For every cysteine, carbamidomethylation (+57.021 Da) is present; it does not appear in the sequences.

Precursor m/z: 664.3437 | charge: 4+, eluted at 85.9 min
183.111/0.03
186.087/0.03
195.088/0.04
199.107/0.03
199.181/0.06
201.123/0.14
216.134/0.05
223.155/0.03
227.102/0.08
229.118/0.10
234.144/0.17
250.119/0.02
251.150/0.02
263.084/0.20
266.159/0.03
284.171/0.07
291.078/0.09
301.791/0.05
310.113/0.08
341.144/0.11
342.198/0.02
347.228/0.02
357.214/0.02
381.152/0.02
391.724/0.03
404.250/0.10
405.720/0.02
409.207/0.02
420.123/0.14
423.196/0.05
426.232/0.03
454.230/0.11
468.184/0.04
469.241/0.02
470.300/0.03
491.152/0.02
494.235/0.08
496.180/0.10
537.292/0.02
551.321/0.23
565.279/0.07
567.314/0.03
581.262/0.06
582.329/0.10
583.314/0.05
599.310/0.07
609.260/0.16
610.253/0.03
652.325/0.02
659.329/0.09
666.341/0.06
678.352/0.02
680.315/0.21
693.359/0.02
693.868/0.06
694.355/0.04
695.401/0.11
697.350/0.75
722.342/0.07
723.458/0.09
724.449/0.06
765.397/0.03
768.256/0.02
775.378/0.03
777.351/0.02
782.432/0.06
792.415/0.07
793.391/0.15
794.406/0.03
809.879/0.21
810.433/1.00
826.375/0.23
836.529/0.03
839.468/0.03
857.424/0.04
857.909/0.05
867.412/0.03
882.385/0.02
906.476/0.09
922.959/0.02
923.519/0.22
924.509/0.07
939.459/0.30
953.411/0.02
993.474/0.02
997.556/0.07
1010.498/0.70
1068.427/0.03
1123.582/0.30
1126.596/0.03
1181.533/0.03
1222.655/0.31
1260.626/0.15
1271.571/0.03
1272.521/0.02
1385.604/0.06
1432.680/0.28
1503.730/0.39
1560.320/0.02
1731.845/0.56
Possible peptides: {"DLKPENILLDAN[Deamidated]GHIALCDFGLSK": "98%"}
Modifications: deamidation on N12 | Formula: C117H188N30O38S | Theoretical neutral mass: 2653.3422 Da | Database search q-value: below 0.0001 | From protein: non-specific serine/threonine protein kinase (SMACR_02921, A0A8S8ZXD3) | Location: 425-448 | Order not fixed by the main ion series: D1-L2, P4-E5, S23-K24
Labelled peaks: 234.14 [y2]; 347.23 [y3]; 404.25 [y4]; 551.32 [y5]; 666.34 [y6]; 826.38 [y7]; 939.46 [y8]; 1010.50 [y9]; 1123.58 [y10]; 1260.63 [y11]; 659.33 [y12^2]; 1432.68 [y13]; 1503.73 [y14]; 809.88 [y15^2]; 1731.85 [y16]; 922.96 [y17^2]; 229.12 [b2]; 357.21 [b3]; 583.31 [b5]; 697.35 [b6]; 810.43 [b7]; 405.72 [b7^2]; 923.52 [b8]; 1222.66 [b11]; 216.13 [y2-H2O]; 993.47 [y9-NH3]; 857.42 [y16-H2O^2]; 857.91 [y16-NH3^2]; 792.42 [b7-H2O]; 567.31 [b10-H2O^2]; 201.12 [a2]; 195.09 [int(GH)]; 199.11 [int(PE-CO)]; 223.16 [int(HI-CO)]; 227.10 [int(PE)]; 251.15 [int(HI)]; 310.11 [int(N[Deamidated]GH)]; 341.14 [int(PEN)]; 381.15 [int(AN[Deamidated]GH)]; 423.20 [int(N[Deamidated]GHI)]; 454.23 [int(PENI)]; 469.24 [int(KPEN)]

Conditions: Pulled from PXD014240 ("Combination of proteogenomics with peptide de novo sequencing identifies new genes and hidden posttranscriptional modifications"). Sample from Sordaria macrospora. Conditions of this sample: strain: R19027 (wild type); genotype: wild type; genome: PRJNA391581; material: mycelium; time: 7 days; medium: BMM liquid medium; method: trypsin digestion, pH 8. Protease used: trypsin.